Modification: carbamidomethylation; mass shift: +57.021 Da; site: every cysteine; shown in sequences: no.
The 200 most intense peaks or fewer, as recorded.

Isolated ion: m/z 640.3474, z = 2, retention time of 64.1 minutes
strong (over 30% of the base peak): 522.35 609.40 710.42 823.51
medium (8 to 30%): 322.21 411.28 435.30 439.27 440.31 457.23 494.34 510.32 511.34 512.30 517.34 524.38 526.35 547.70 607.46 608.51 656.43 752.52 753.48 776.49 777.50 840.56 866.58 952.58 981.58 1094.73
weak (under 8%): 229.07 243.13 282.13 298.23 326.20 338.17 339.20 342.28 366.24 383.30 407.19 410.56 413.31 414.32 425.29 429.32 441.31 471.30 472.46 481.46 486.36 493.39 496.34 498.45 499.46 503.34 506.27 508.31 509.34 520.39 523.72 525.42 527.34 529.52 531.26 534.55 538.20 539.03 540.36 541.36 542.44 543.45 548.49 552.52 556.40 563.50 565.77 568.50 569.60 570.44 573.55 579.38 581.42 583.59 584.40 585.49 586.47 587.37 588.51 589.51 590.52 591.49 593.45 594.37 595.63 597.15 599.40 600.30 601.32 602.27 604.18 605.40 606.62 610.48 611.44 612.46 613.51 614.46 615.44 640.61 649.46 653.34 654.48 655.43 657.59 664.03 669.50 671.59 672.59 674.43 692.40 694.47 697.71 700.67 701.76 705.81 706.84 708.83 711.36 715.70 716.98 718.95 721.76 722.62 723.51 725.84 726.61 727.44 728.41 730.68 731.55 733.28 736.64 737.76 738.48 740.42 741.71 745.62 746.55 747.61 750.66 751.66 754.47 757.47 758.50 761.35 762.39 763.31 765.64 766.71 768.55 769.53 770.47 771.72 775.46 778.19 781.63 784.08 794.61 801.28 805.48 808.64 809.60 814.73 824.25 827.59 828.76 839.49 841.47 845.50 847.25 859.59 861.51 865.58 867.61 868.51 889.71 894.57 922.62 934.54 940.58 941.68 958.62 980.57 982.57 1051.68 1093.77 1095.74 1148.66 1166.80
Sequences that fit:
* [+27.9949]-LSVELTSSLFR - 60%
* LS[+27.9949]VELTSSLFR - 30%
Too few site-determining ions to place the modification firmly.
Taxon: Rattus norvegicus
Annotated peaks, taking the likeliest candidate:
y2: 322.21
y3: 435.30
y4: 522.35
y5: 609.40
y6: 710.42
y7: 823.51
y8: 952.58
y9(2+): 526.35
b4: 457.23
b7: 758.50
b8: 845.50
b9: 958.62
y9-H2O(2+): 517.34
b4-H2O: 439.27
b7-H2O: 740.42
b9-H2O: 940.58
y5 iso1: 610.48
y6 iso1: 711.36

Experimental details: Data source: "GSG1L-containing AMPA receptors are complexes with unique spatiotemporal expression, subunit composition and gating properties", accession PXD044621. The sample derives from Rattus norvegicus. The peptides result from digestion with trypsin. MS used: LTQ Orbitrap Elite. Expect fragment mass errors of up to 0.5 m/z.